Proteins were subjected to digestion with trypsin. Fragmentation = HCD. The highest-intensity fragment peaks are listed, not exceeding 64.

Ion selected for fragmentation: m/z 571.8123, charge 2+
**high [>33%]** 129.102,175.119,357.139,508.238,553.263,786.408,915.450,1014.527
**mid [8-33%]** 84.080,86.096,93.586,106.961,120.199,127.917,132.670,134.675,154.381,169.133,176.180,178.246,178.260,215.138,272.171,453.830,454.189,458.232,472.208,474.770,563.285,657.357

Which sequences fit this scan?
KVEEVSQAPR 99%

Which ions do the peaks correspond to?
84.080 → imm. K-NH3
175.119 → y1
272.171 → y2
458.232 → y8++
786.408 → y7
915.450 → y8
1014.527 → y9

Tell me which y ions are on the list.
y1, y2, y7, y8 and y9.

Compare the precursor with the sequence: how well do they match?
That is an error of +0.8 ppm, since the calculated m/z is 571.8118.